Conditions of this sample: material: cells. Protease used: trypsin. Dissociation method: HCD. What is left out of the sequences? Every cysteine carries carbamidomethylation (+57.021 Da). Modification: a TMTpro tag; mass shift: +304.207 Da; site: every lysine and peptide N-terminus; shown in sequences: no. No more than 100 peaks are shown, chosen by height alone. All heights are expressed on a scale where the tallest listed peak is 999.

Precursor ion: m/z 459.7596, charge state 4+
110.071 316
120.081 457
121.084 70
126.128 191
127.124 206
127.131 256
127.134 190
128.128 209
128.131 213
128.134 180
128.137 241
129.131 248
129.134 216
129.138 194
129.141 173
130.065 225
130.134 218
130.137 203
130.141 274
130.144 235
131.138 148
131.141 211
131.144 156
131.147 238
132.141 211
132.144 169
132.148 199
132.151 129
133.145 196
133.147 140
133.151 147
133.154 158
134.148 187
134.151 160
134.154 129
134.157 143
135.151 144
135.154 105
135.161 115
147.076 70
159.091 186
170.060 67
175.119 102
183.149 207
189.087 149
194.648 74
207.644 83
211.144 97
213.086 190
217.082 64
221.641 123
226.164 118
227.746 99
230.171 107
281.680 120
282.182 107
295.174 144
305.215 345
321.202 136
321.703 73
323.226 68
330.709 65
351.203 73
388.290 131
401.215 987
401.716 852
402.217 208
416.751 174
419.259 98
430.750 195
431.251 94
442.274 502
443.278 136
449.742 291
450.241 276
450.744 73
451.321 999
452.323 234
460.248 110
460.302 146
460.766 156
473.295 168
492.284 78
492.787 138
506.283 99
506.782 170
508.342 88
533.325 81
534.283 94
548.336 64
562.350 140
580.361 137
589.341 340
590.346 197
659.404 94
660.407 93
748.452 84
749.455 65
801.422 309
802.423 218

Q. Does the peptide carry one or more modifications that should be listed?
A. No, nothing to report.

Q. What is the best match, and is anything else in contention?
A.
1) HFPDPLASSEK	99%

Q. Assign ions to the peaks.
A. 110.07 [H immonium], 120.08 [F immonium], 121.08 [F immonium M+1], 126.13 [reporter], 127.12 [reporter], 127.13 [reporter], 127.13 [reporter], 128.13 [reporter], 128.13 [reporter], 128.13 [reporter], 128.14 [reporter], 129.13 [reporter], 129.13 [reporter], 129.14 [reporter], 129.14 [reporter], 130.13 [reporter], 130.14 [reporter], 130.14 [reporter], 130.14 [reporter], 131.14 [reporter], 131.14 [reporter], 131.14 [reporter], 131.15 [reporter], 132.14 [reporter], 132.14 [reporter], 132.15 [reporter], 132.15 [reporter], 133.15 [reporter], 133.15 [reporter], 133.15 [reporter], 133.15 [reporter], 134.15 [reporter], 134.15 [reporter], 134.15 [reporter], 134.16 [reporter], 135.15 [reporter], 135.15 [reporter], 135.16 [reporter], 183.15 [internal PL-CO], 189.09 [internal SE-CO], 211.14 [internal PL], 213.09 [internal PD], 217.08 [internal SE], 221.64 [b(1)²⁺], 226.16 [y(1)²⁺], 281.68 [y(2)-H2O²⁺], 282.18 [internal PLA], 295.17 [b(2)²⁺], 305.22 [whole tag], 401.22 [b(4)²⁺], 401.72 [b(4)²⁺ M+1], 402.22 [b(4)²⁺ M+2], 442.27 [b(1)], 443.28 [b(1) M+1], 449.74 [b(5)²⁺], 450.24 [b(5)²⁺ M+1], 450.74 [b(5)²⁺ M+2], 451.32 [y(1)], 452.32 [y(1) M+1], 506.28 [b(6)²⁺], 562.35 [y(2)-H2O], 580.36 [y(2)], 589.34 [b(2)], 590.35 [b(2) M+1], 801.42 [b(4)], 802.42 [b(4) M+1]

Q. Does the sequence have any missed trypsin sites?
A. Zero.